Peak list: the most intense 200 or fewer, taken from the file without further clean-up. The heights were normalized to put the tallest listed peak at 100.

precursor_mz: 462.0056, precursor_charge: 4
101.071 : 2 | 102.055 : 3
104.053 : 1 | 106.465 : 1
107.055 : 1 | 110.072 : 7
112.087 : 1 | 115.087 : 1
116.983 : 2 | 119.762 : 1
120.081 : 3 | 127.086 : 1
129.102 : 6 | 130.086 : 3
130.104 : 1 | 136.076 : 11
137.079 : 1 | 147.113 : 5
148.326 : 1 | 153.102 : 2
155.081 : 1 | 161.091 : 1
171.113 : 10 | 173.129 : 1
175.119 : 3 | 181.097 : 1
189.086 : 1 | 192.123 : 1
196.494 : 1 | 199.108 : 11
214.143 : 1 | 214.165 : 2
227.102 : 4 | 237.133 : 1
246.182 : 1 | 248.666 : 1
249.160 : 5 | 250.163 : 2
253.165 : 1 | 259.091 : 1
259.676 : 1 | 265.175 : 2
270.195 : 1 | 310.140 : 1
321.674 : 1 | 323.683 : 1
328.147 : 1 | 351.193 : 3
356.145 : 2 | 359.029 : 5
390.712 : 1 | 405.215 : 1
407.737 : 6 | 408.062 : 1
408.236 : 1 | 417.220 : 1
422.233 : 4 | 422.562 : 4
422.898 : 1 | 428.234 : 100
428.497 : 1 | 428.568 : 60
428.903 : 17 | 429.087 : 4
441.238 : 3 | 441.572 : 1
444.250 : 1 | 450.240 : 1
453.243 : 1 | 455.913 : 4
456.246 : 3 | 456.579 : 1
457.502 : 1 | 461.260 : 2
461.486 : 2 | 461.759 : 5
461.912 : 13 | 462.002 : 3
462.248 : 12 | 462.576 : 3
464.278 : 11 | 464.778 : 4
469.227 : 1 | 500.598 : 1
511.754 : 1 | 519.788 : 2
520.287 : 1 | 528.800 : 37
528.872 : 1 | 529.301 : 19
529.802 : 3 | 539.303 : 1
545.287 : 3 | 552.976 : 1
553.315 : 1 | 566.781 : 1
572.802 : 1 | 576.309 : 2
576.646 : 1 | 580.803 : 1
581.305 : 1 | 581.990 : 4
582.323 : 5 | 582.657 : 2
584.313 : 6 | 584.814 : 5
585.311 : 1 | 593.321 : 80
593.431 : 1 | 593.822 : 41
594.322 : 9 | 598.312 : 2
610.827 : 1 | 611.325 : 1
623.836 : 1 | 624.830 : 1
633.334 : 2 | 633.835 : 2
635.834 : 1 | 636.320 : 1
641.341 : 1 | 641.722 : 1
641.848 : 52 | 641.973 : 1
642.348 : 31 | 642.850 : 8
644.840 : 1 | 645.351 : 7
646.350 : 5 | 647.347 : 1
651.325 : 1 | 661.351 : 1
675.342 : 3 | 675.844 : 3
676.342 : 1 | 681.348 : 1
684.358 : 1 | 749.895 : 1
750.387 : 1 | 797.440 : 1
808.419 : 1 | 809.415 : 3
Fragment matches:
147.113  y1
246.182  y2
192.123  y3²⁺
248.666  y4²⁺
580.803  y9²⁺
644.840  y10²⁺
552.976  y13³⁺
581.990  y14³⁺
189.086  b2
444.250  b4
610.827  b10²⁺
675.342  b11²⁺
129.102  y1-H2O
130.086  y1-NH3
635.834  y10-H2O²⁺
636.320  y10-NH3²⁺
161.091  a2
457.502  parent-H2O⁴⁺
462.002  parent⁴⁺
101.071  immonium Q
102.055  immonium E
110.072  immonium H
112.087  immonium R-NH3
136.076  immonium Y
130.104  y1-H2O isotope
137.079  immonium Y isotope
553.315  y13³⁺ isotope
581.305  y9²⁺ isotope
582.323  y14³⁺ isotope
582.657  y14³⁺ 2nd isotope
611.325  b10²⁺ isotope
675.844  b11²⁺ isotope
676.342  b11²⁺ 2nd isotope
Sequences that fit:
1. TSRVLQYRSEEIHVK - low, 60%
Neutral mass: 1843.993 Da

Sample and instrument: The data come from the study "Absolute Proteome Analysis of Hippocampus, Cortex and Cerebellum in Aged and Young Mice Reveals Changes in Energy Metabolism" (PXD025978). Taxonomy: Mus musculus. Sample details: strain: C57BL/10J; extract: SDS lysate, MED FASP LysC and trypsin digest. The protease used was trypsin. Setup: Q Exactive HF, HCD.